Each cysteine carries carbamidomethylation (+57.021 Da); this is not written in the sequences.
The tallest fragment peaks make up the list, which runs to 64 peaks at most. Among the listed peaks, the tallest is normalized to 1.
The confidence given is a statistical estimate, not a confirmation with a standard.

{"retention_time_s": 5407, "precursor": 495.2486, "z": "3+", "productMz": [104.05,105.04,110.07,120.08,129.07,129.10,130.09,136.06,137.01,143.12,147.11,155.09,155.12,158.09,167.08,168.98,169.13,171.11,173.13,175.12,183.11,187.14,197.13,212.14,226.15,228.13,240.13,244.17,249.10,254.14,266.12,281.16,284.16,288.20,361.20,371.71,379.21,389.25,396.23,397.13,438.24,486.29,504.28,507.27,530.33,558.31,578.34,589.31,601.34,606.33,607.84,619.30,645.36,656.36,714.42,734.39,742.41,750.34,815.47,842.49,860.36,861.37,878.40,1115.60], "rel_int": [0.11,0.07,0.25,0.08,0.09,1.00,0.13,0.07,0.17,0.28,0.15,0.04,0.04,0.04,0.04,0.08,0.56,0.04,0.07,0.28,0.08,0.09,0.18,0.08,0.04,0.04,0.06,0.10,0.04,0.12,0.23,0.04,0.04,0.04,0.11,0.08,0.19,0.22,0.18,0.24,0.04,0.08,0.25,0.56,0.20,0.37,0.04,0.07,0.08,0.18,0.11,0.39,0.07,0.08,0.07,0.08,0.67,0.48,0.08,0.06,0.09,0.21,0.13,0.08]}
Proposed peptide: HQLQVQMDDTLR
Conf.: high
Modified residues: none | Theoretical neutral mass: 1482.7249 Da | Precursor mass error: -0.6 ppm | Intensity explained: 39% | Bond coverage: 10 of 11 | Precursor neutral mass: 1482.724 Da | Order not shown by the fragments: H1-Q2
Marked peaks: 507.27 -> b4; 750.34 -> y6; 619.30 -> y5; 175.12 -> y1; 110.07 -> imm. H; 504.28 -> y4; 266.12 -> b2; 389.25 -> y3; 861.37 -> y7-17; 379.21 -> b3; 606.33 -> b5; 878.40 -> y7; 254.14 -> b4^2; 361.20 -> b3-18; 104.05 -> imm. M; 734.39 -> b6; 589.31 -> b5-17; 288.20 -> y2; 578.34 -> a5; 158.09 -> y1-17; 249.10 -> b2-17

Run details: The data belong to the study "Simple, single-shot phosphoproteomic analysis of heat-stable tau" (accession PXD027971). The study covers Macaca mulatta and Rattus norvegicus. Protease used: trypsin. Mass spectrometer used: Q Exactive.